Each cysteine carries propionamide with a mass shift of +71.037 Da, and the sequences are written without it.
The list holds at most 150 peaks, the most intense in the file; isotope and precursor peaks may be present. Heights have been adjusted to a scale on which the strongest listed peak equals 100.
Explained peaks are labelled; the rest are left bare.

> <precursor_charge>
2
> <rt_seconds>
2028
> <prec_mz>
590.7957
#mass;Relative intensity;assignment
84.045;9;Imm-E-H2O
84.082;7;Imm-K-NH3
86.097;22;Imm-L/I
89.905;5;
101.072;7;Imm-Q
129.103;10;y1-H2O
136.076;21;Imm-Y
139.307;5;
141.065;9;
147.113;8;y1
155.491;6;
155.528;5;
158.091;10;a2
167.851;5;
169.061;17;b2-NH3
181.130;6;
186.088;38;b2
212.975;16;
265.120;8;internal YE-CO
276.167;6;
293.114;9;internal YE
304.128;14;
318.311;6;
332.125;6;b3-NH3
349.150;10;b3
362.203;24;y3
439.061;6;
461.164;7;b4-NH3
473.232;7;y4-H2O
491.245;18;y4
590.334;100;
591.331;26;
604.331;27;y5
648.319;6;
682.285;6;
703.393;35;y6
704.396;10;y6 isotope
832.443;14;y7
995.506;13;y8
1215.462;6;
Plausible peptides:
- ANYEVLESQK [0.99]
Chemical formula: C51H81N13O19; Calculated monoisotopic mass: 1179.5772 Da; Mass error: -0.3 ppm; Cleavages seen: 7 of 9; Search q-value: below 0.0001; From protein: 26S proteasome non-ATPase regulatory subunit 9 (PSMD9, Q3SZ19); Stretches of unproven order: A1-N2, S8-Q9

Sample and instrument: The sample material stems from Bos taurus. Conditions of this sample: strain: German Holstein; material: kidney cortex and medulla; medium: total mixed ration, 15% crude protein. For digestion, trypsin was used. These spectra were measured on Q Exactive HF.